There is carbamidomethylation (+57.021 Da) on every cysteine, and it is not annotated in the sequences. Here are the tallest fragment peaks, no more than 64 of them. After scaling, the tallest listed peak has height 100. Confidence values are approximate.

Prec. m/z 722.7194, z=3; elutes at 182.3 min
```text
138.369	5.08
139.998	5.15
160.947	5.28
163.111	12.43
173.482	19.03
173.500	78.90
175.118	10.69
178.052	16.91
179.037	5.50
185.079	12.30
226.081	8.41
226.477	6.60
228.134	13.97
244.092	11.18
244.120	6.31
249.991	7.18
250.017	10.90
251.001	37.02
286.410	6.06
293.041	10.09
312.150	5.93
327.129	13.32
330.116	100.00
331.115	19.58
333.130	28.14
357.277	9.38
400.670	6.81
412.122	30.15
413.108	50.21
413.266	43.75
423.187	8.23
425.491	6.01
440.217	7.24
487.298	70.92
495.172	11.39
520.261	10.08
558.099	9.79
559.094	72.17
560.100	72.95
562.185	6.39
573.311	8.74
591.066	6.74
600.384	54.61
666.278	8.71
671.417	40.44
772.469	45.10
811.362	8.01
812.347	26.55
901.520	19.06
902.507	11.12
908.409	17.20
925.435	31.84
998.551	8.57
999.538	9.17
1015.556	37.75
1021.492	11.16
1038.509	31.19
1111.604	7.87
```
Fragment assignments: {"175.118": "y1 +R", "487.298": "y5", "600.384": "y6 +L", "671.417": "y7 +A", "772.469": "y8 +T", "901.520": "y9 +E", "1015.556": "y10 +N", "327.129": "b3 +NPD", "812.347": "b7", "925.435": "b8 +L", "1038.509": "b9 +L", "1111.604": "y11-NH3", "666.278": "b6-NH3", "908.409": "b8-NH3", "1021.492": "b9-NH3", "440.217": "int. PDNL"}
Possible peptides:
- NPDNLEELLLNETALGALAR (0.98)
Mods: none; Precursor mass error: +1.6 ppm; Share of listed intensity explained: 35%; Protein: Kinesin-associated protein 3 (Kifap3, P70188)

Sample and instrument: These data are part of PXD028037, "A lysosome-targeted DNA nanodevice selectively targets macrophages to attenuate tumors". Species sampled: Mus musculus. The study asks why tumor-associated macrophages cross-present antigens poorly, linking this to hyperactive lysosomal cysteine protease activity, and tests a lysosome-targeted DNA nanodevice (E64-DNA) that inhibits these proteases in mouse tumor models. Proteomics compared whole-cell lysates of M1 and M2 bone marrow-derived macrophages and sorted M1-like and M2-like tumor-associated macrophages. Proteins were proteolysed with trypsin. These are HCD spectra acquired on Orbitrap Fusion Lumos.